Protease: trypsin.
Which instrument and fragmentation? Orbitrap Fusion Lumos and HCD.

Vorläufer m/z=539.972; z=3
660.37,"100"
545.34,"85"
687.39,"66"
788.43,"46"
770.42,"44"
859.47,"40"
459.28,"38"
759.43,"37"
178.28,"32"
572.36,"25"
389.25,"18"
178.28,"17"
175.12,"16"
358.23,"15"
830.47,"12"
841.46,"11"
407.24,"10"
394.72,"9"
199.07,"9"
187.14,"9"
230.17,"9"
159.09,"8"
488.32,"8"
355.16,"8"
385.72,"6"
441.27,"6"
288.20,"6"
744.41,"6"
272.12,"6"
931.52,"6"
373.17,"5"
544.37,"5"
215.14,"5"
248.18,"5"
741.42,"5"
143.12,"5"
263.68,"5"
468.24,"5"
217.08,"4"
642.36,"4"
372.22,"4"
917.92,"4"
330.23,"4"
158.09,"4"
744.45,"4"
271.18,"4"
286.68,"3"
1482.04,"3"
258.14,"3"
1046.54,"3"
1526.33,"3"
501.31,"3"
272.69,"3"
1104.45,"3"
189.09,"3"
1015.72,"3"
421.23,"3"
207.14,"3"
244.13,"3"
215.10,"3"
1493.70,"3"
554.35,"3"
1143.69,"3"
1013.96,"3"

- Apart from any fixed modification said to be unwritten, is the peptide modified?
  Yes. Reportable: a TMT 6/10/11-plex tag on the N-terminus.

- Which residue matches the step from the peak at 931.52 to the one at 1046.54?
  Subtraction gives 115.02, which matches the residue mass of aspartate (D) (115.03).

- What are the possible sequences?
  [TMT6plex]-QTLDTAVDGVTIR
Reliability: secure, 99%
Lower-ranked matches: n/a

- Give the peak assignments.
  y1-NH3 158.09; y1 175.12; internal TL-CO 187.14; internal DT-CO 189.09; internal DT-H2O 199.07; internal VD 215.10; internal TL 215.14; internal DT 217.08; tag ion 230.17; internal GVT 258.14; y2-NH3 271.18; internal VDG 272.12; y2 288.20; a1 330.23; b1 358.23; y3-NH3 372.22; internal DGVT 373.17; y3 389.25; b2-H2O 441.27; b2 459.28; y4 488.32; a3 544.37; y5 545.34; b3-H2O 554.35; b3 572.36; y6-H2O 642.36; y6 660.37; b4 687.39; y7-H2O 741.42; y7 759.43; b5-H2O 770.42; b5 788.43; y8 830.47; b6-H2O 841.46; b6 859.47; y9 931.52; y10 1046.54

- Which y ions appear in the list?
  y1, y2, y3, y4, y5, y6, y7, y8, y9 and y10.

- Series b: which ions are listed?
  b1, b2, b3, b4, b5 and b6.

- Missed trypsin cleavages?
  No.